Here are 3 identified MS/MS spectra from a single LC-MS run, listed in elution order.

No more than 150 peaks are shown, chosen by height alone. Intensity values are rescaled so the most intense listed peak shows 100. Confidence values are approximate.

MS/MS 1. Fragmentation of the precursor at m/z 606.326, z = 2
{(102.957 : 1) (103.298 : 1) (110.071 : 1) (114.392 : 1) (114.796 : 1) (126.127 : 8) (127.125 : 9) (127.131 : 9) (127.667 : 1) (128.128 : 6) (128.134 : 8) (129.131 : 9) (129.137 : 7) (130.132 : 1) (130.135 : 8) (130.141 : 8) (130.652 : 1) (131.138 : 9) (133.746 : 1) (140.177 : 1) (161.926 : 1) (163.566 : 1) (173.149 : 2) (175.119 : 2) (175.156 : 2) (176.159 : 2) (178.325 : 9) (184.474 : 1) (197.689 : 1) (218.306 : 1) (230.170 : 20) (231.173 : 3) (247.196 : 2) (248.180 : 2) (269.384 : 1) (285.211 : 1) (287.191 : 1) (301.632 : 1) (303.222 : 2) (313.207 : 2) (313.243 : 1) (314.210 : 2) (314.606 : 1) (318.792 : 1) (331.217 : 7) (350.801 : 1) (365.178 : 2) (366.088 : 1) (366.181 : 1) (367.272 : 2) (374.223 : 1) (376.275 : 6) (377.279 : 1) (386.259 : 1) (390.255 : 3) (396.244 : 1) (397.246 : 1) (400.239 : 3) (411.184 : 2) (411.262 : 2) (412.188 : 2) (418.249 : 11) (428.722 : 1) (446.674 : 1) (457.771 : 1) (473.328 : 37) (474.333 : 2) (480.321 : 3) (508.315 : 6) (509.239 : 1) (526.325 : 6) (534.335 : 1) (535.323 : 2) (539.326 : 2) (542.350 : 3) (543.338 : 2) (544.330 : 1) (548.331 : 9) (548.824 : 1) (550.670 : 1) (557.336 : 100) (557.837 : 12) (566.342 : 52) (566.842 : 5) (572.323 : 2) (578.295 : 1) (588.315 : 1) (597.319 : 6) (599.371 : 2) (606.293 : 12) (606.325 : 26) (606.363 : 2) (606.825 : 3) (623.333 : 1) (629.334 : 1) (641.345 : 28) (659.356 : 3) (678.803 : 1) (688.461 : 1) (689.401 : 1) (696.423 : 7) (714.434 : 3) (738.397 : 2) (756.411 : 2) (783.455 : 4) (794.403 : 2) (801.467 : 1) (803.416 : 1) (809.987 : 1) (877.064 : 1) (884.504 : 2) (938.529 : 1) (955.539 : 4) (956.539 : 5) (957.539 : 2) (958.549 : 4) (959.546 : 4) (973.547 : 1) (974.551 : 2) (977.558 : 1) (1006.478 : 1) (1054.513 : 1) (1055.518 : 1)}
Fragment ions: p-H3PO4²⁺ (557.336), y2 (473.328), b5-H3PO4 (641.345), p²⁺ (606.325), tag ion (230.170), p-H3PO4²⁺+i (557.837), b2 (418.249), reporter (129.131), reporter (131.138), reporter (127.131), reporter (127.125), reporter (128.134), reporter (126.127), reporter (130.135), reporter (130.141), reporter (129.137), b1 (331.217), y5-H3PO4 (696.423), reporter (128.128), y1 (376.275), p-H2O²⁺ (597.319), y6-H3PO4 (783.455), b2-H2O (400.239), p²⁺+i (606.825), y3-H3PO4 (542.350), a2 (390.255), tag ion+i (231.173), a1 (303.222), b4 (572.323), y2+i (474.333), b6-H3PO4 (738.397), y4-H3PO4 (599.371), y5 (794.403), a4 (544.330), y1+i (377.279), reporter (130.132)
Best hit: [+229.1629]-TSPGS[+79.9663]PK[+229.1629]
Estimated confidence: confident
Mods: a TMT 6/10/11-plex tag on the N-terminus, phosphorylation on S5 and a TMT 6/10/11-plex tag on K7 | Calculated mass: 1210.6364 Da | Explained intensity: 64% | Bond coverage: 5 of 6 | Stretches of unproven order: P3-G4

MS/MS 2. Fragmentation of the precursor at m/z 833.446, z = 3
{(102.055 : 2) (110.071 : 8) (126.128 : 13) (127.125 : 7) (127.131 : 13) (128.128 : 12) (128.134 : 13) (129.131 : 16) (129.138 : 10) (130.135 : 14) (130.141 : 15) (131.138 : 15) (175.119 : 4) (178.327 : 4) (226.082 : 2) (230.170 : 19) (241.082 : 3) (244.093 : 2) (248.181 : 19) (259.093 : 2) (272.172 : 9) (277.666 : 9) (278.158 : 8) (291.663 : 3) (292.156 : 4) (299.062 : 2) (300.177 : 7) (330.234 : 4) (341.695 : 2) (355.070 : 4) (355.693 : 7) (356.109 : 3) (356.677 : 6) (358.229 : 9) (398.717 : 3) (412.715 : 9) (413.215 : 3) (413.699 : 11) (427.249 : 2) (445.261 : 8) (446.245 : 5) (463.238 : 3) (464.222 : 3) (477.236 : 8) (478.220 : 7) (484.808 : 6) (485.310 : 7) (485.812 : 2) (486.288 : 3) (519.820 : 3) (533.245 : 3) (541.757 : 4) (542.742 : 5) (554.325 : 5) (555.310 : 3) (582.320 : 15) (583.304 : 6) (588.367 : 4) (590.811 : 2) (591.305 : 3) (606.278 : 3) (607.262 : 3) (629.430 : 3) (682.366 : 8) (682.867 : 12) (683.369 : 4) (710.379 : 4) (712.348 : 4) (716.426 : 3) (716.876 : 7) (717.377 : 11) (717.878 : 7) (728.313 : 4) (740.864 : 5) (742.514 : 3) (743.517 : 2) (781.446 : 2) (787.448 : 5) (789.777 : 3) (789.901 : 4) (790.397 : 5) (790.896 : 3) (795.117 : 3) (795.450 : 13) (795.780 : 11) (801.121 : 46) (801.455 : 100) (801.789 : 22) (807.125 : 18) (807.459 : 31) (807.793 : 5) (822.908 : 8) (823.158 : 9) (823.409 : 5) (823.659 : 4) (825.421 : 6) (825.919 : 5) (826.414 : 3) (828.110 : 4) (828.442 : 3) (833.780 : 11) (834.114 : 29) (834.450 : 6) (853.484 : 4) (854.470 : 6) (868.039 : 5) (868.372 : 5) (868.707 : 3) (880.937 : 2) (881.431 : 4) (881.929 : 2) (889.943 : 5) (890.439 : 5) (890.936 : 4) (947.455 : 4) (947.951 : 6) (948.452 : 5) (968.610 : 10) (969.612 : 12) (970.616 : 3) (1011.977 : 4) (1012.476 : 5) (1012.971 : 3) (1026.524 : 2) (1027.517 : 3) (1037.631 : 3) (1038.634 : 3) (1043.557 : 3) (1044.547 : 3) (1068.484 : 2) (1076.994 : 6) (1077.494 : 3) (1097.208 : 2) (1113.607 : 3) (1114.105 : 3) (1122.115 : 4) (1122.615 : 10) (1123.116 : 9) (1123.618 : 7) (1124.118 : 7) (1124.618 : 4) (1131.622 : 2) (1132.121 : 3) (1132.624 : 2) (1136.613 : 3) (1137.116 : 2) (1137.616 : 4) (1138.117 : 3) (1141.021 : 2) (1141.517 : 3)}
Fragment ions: tag ion (230.170), reporter (129.131), reporter (131.138), reporter (130.141), reporter (130.135), reporter (126.128), reporter (128.134), reporter (127.131), y6+i (969.612), reporter (128.128), b9²⁺+i (682.867), b10-H3PO4²⁺+i (717.377), reporter (129.138), y6 (968.610), y2 (272.172), b1 (358.229), b9²⁺ (682.366), reporter (127.125), y6²⁺+i (485.310), b10-H3PO4²⁺ (716.876), b10-H3PO4²⁺+2i (717.878), y6²⁺ (484.808), a1 (330.234), b9²⁺+2i (683.369), y1 (175.119), y4 (742.514), b2 (486.288), y7-H3PO4+i (1038.634), y7-H3PO4 (1037.631), b3-H2O (555.310), y6+2i (970.616), y3 (629.430), Imm-E (102.055), y4+i (743.517), y6²⁺+2i (485.812)
Best hit: [+229.1629]-QQSSSSK[+229.1629]GDS[+79.9663]PELK[+229.1629]PR
Estimated confidence: probable
Mods: a TMT 6/10/11-plex tag on the N-terminus, a TMT 6/10/11-plex tag on K7, phosphorylation on S10 and a TMT 6/10/11-plex tag on K14 | Calculated mass: 2497.3146 Da | Explained intensity: 27% | Bond coverage: 8 of 15 | Stretches of unproven order: S3-D9, P11-E12

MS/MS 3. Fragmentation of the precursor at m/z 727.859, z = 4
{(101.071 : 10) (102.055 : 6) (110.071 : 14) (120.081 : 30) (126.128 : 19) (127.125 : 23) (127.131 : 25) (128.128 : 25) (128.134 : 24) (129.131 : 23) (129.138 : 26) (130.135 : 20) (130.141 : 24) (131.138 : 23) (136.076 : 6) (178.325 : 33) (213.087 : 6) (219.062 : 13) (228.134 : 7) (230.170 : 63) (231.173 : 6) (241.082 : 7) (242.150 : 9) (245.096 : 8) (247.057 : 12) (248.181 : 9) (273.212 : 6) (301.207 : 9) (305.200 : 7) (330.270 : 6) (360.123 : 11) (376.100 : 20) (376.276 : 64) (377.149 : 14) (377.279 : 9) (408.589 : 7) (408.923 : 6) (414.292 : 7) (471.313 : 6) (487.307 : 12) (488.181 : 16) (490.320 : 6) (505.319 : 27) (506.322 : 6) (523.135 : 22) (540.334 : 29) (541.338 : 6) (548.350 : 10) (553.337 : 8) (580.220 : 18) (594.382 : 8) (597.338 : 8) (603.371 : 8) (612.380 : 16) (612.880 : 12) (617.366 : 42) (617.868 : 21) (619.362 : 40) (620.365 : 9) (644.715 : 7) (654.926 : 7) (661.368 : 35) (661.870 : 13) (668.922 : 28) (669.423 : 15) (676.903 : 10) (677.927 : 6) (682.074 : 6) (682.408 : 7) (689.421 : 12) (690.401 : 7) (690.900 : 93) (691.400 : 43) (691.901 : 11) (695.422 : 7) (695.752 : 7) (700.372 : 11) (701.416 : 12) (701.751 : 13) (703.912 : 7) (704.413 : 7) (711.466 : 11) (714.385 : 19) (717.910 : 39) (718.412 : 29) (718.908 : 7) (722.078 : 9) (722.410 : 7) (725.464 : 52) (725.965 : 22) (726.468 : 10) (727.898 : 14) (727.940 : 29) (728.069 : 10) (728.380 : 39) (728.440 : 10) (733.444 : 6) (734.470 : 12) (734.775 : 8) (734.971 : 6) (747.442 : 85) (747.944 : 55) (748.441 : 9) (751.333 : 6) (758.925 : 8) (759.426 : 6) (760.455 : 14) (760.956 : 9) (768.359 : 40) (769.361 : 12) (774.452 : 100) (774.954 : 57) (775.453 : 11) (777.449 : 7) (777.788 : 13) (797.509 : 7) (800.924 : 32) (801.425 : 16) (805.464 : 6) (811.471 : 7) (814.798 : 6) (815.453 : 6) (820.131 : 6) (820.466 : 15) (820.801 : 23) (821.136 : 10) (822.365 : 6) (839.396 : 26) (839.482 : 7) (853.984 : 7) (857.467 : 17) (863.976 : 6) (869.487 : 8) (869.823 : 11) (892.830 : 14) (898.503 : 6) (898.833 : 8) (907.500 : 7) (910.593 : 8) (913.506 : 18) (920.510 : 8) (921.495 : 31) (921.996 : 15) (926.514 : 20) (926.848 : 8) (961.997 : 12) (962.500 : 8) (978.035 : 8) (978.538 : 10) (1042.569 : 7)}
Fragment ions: b10²⁺ (774.452), y1 (376.276), tag ion (230.170), b10²⁺+i (774.954), b10-H3PO4²⁺ (725.464), y4 (768.359), y3 (619.362), b9²⁺ (717.910), b8²⁺ (661.368), b4-H3PO4 (540.334), b9²⁺+i (718.412), b9-H3PO4²⁺ (668.922), y2 (505.319), reporter (129.138), y5 (839.396), reporter (127.131), reporter (128.128), reporter (130.141), reporter (128.134), reporter (131.138), reporter (127.125), reporter (129.131), internal PC[+45.9877]EM[+15.9949] (523.135), b10-H3PO4²⁺+i (725.965), internal PC[+45.9877]E (376.100), reporter (130.135), reporter (126.128), b8-H3PO4²⁺ (612.380), b9-H3PO4²⁺+i (669.423), b8²⁺+i (661.870), b13²⁺ (961.997), y2-H2O (487.307), y4+i (769.361), b8-H3PO4²⁺+i (612.880), b10²⁺+2i (775.453), b7-H3PO4²⁺ (548.350), b10-H3PO4²⁺+2i (726.468), Imm-Q (101.071), b1 (301.207), y3+i (620.365), y1+i (377.279), b7²⁺ (597.338), internal PTK[+229.1629]QLL (910.593), b13²⁺+i (962.500), b9²⁺+2i (718.908), internal PTK[+229.1629]QL (797.509), b2 (414.292), Imm-E (102.055), a1 (273.212), y4-NH3 (751.333), b3 (471.313), b4-H3PO4+i (541.338), y2+i (506.322), y5-NH3 (822.365), tag ion+i (231.173)
Best hit: [+229.1629]-ALGS[+79.9663]PTK[+229.1629]QLLPC[+45.9877]EM[+15.9949]AC[+45.9877]NEK[+229.1629]
Estimated confidence: confident
Mods: a TMT 6/10/11-plex tag on the N-terminus, phosphorylation on S4, a TMT 6/10/11-plex tag on K7, methylthio (MMTS) blocking on C12, oxidation on M14, methylthio (MMTS) blocking on C16 and a TMT 6/10/11-plex tag on K19 | Calculated mass: 2907.4046 Da | Explained intensity: 47% | Bond coverage: 13 of 18 | Stretches of unproven order: S4-K7, P11-E13

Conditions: The sample was obtained from Mus musculus. The study asks how the natural compound Corylin delays aging in mice, using proteome, phosphoproteome and lysine acetylome profiling of quadriceps, kidney and liver from male and female mice. Young, aged, and aged Corylin-treated mice are compared, with samples multiplexed by TMT 10-plex labeling alongside a pooled reference channel. These runs are the phosphoproteome part. The sample: strain: C57BL/6J; material: quadriceps muscle; extract: TiO2 phosphopeptide enrichment (acetyl-lysine flow-through); sex: male; mixed groups: young, aged, aged + Corylin, pooled reference. The protease used was trypsin. Which instrument? Orbitrap Fusion Lumos.